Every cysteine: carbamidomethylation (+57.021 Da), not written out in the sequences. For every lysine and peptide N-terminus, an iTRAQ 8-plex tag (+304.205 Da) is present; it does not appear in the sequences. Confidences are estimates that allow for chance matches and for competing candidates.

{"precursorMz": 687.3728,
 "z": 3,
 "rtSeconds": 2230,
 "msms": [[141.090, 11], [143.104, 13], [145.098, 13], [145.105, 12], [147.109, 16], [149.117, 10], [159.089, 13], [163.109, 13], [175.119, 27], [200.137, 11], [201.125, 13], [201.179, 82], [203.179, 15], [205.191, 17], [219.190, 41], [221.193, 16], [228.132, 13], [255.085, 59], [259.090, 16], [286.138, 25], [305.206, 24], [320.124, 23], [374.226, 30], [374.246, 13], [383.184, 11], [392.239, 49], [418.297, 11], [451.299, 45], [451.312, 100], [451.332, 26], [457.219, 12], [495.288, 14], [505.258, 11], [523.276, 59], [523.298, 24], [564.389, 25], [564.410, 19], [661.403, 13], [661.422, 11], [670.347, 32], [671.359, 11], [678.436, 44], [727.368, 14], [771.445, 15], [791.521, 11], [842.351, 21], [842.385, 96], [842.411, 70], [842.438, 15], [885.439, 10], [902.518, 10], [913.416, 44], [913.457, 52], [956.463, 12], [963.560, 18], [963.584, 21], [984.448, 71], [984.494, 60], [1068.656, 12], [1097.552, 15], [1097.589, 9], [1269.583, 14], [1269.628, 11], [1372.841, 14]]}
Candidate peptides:
1. SMFGDAALGDLNIK (very strong, 99%)
Molecular formula: C77[13C]14H150N22[15N]2O27S | Monoisotopic mass: 2059.1233 Da | Error: -13.0 ppm | Precursor neutral mass: 2059.097 Da
Ion assignments:
  451.312 y(1)
  564.410 y(2)
  678.436 y(3)
  791.521 y(4)
  963.584 y(6)
  392.239 b(1)
  523.276 b(2)
  670.347 b(3)
  727.368 b(4)
  842.411 b(5)
  913.457 b(6)
  984.494 b(7)
  1097.552 b(8)
  1269.628 b(10)
  661.422 y(3)-NH3
  495.288 a(2)
  885.439 a(6)
  286.138 internal LGD
  320.124 internal FGD

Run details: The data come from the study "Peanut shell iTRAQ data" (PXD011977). The sample was taken from Arachis hypogaea. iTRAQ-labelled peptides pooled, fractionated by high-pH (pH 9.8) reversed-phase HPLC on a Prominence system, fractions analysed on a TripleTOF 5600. Sample conditions: run type: fraction series; material: shell; extract: high-pH reversed-phase peptide fraction; itraq channels: mixed treatment conditions. Proteins were cut into peptides with trypsin. The instrument in this experiment was TripleTOF 5600.